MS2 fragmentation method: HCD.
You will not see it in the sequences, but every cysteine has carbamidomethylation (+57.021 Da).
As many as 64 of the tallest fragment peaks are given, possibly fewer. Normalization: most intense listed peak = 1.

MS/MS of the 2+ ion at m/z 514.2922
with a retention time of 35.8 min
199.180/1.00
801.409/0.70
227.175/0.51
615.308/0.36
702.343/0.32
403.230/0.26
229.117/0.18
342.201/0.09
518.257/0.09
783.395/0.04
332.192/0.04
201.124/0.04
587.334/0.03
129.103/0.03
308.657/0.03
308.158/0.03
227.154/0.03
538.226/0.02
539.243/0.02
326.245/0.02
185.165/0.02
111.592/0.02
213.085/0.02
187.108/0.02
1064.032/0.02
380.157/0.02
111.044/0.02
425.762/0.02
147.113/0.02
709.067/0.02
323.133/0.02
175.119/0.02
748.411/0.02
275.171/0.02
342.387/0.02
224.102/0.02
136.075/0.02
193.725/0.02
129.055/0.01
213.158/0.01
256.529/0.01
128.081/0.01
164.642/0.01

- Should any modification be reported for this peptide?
  Negative.

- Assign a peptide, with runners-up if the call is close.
  IIVSPDAGGAK (very strong)

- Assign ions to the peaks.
  129.103	y1-H2O
147.113	y1
185.165	internal-IV-CO
187.108	internal-VS
199.180	a2
201.124	y2-NH3
213.085	internal-PD
213.158	internal-IV
227.175	b2
275.171	y3
308.158	y7^2
326.245	b3
332.192	y4
403.230	y5
518.257	y6
615.308	y7
702.343	y8
783.395	y9-H2O
801.409	y9

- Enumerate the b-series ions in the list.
  b2 and b3.

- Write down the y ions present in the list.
  y1, y3, y4, y5, y6, y7, y8 and y9.

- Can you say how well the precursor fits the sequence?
  The error is -1.1 ppm, given a calculated m/z of 514.2928.

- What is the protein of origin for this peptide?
  Ribose-phosphate pyrophosphokinase 2 (PRPS2, P11908), residues 166 to 176 (not unique: other genes encoding it, 1).